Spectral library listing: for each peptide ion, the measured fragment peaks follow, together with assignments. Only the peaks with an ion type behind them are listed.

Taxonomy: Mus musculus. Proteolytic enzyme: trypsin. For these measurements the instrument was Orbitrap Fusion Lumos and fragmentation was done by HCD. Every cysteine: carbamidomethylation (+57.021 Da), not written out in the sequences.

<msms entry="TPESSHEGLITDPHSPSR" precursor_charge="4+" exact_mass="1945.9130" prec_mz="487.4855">
<mz>171.1131 175.1190 199.1082 199.1807 207.1239 225.0995 227.1038 227.1759 235.1195 283.1464 292.1523 331.6725 340.6790 359.2049 413.1761 428.2268 429.2157 441.1747 446.2383 583.2966 680.3503 896.4244 938.4207</mz>
<intensity>13 21 15 17 12 14 9 19 52 24 53 20 65 34 13 13 7 6 100 33 38 9 8</intensity>
<ann>"a2" "y1" "b2" "int. LI-CO" "int. PH-CO" "int. SH" "int. PE" "int. LI" "int. PH" "y5-H2O++" "y5++" "y6-H2O++" "y6++" "y3" "b8++" "y4-H2O" "y4-NH3" "int. ESSH" "y4" "y5" "y6" "y8" "b9"</ann>
</msms>
Conf.: secure

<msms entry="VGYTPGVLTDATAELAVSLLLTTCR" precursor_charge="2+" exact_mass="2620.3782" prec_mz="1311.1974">
<mz>129.1013 136.0751 175.1187 254.1496 320.1636 403.1923 421.2085 436.1971 500.2585 537.2524 650.3295 674.3571 763.4180 963.5284 1062.5884 1092.5822 1133.6301 1375.7356 1376.7321 1446.7841 1447.7800 1547.8328 1548.8317 1618.8900 1619.8845 1733.8857 1734.8865 1948.0035</mz>
<intensity>18 41 38 66 25 19 21 24 17 40 47 21 24 91 57 43 85 53 72 65 78 71 98 66 100 57 91 47</intensity>
<ann>"a2" "Imm-Y" "y1" "int. PGV" "b3" "b4-H2O" "b4" "y3" "b5-H2O" "y4" "y5" "b7" "y6" "y8" "y9" "y21-NH3++" "y10" "y12" "y12 isotope" "y13" "y13 isotope" "y14" "y14 isotope" "y15" "y15 isotope" "y16" "y16 isotope" "y18"</ann>
</msms>
Conf.: secure

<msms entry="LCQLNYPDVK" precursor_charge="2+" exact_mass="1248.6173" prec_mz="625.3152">
<mz>129.1020 130.0860 133.0428 147.1126 246.1273 246.1819 274.1231 312.1574 356.1936 361.2088 402.1829 458.2633 560.2650 621.3278 718.3449 735.3720 848.4559 958.5050 959.4864 976.5113 1136.5486</mz>
<intensity>14 8 10 19 17 46 41 16 8 8 25 100 7 32 8 42 52 11 36 45 17</intensity>
<ann>"y1-H2O" "y1-NH3" "Imm-C(cam)" "y1" "a2" "y2" "b2" "int. PDV" "int. QLN" "y3" "b3" "y4" "y9-NH3++" "y5" "y6-NH3" "y6" "y7" "y8-H2O" "y8-NH3" "y8" "y9"</ann>
</msms>
Conf.: secure

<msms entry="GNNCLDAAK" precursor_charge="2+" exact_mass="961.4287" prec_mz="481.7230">
<mz>129.1020 130.0861 147.1127 155.0463 172.0712 201.1221 218.1504 404.2129 444.2061 517.3022 677.3279</mz>
<intensity>100 31 51 10 16 16 23 50 24 36 26</intensity>
<ann>"y1-H2O" "y1-NH3" "y1" "b2-NH3" "b2" "y2-NH3" "y2" "y4" "y8-H2O++" "y5" "y6"</ann>
</msms>
Conf.: secure